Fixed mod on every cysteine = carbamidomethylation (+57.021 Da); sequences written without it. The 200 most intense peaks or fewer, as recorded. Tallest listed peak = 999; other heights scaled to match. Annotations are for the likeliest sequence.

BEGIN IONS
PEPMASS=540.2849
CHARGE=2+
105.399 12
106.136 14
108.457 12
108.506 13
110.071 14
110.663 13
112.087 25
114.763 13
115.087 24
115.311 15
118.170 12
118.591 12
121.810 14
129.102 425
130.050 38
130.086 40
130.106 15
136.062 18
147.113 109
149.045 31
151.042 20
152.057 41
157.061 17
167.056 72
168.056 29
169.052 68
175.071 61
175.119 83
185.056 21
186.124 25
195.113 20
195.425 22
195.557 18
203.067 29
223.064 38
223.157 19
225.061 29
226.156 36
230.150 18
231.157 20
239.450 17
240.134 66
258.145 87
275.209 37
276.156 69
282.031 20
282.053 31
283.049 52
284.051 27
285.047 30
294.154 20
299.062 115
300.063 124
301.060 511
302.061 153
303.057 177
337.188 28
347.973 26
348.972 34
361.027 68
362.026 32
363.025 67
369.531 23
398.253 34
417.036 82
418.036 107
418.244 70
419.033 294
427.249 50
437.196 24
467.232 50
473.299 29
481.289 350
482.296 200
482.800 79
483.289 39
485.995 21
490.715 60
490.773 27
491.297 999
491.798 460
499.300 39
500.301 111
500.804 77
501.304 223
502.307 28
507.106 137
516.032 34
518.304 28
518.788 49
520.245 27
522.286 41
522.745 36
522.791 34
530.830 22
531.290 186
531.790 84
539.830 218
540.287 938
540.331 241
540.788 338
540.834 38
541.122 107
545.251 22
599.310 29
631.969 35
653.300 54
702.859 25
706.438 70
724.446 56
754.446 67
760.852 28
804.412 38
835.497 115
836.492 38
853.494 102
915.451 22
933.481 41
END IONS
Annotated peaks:
- Imm-R-17, 112.087
- y1-18, 129.102
- y1-17, 130.086
- y1-18 M+1, 130.106
- y1, 147.113
- y2-18, 258.145
- y2, 276.156
- b3, 398.253
- b7-98^2, 418.244
- b7^2, 467.232
- b4-98, 481.289
- b4-98 M+1, 482.296
- y4-18, 483.289
- p-98^2, 491.297
- p-98^2 M+1, 491.798
- y4, 501.304
- y4 M+1, 502.307
- p^2, 540.287
- p^2 M+1, 540.788
- b6-98, 706.438
- b6, 804.412
- b7-18, 915.451
Candidates:
#1 RLQT(ph)PKEK (99%)
Mods: phosphorylation on T4; Formula: C43H79N14O16P; Mass error: +1.5 ppm; Explained intensity: 46%; Backbone bonds with an ion: 4 of 7

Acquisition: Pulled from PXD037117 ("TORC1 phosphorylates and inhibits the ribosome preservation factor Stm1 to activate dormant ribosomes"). The study covers Saccharomyces cerevisiae and Homo sapiens. Cells lysed in guanidine HCl, reduced, alkylated with chloroacetamide, trypsin digested, C18 desalted, Fe(III)-IMAC phosphopeptide enrichment; EASY-nLC 1200 C18 nanoLC, Orbitrap Fusion Lumos DDA with HCD and Orbitrap MS2. The sample: extract: phosphopeptides (Fe(III)-IMAC enrichment). Acquired on Orbitrap Fusion Lumos.